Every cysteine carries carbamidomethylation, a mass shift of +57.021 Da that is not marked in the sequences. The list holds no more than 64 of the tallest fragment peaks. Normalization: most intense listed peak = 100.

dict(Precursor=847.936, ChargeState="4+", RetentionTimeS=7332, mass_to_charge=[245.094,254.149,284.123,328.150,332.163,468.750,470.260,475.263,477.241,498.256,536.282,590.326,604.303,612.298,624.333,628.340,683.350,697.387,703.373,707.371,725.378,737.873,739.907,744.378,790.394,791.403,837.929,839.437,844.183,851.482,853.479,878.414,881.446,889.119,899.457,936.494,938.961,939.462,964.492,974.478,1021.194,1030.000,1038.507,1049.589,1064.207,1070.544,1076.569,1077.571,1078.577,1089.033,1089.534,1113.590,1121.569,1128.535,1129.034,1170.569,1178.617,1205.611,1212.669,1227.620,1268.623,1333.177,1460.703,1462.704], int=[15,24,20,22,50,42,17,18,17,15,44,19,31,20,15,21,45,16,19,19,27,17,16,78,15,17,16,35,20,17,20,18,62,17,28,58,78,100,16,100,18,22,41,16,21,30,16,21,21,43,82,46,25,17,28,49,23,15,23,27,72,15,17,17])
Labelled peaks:
536.28  y4
683.35  y5
839.44  y7
936.49  y8
468.75  y8 2+
1178.62  y10
837.93  y15 2+
881.45  y16 2+
938.96  y17 2+
974.48  y18 2+
1038.51  y19 2+
1089.03  y20 2+
1268.62  y23 2+
964.49  y26 3+
1021.19  y28 3+
1064.21  y29 3+
328.15  b3
498.26  b5
612.30  b6
725.38  b7
853.48  b8
1049.59  b10
1212.67  b11
1170.57  b22 2+
1030.00  y19-NH3 2+
707.37  b7-H2O
470.26  a5
697.39  a7
254.15  int PGV
284.12  int PEG
624.33  int PEGINI
939.46  y17 2+ iso1
1089.53  y20 2+ iso1
Call: TPEGINIKPVYTQADSAGRPDELPGVFPYTR
Assignment confidence: 99%
Competing matches: nothing close
Modifications: none; Chemical formula: C152H234N40O48; Calculated mass: 3387.7099 Da; Explained intensity: 63%; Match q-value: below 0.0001; Source protein: Methylmalonyl-CoA mutase, mitochondrial (MMUT, A0A671UGK9); Protein positions: 67-97; Organism: Sparus aurata; Order not fixed by the main ion series: T1-P2, G4-I5, P9-V10, A17-D21, G25-V26, P28-R31

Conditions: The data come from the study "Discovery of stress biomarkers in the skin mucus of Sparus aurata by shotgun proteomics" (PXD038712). Taxonomy: Sparus aurata. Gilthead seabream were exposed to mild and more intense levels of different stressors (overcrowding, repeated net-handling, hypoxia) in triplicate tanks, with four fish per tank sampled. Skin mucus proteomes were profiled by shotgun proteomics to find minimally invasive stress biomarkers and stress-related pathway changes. Sample conditions: material: skin mucus; treatment: hypoxia. Digest: trypsin. For these measurements the instrument was Q Exactive.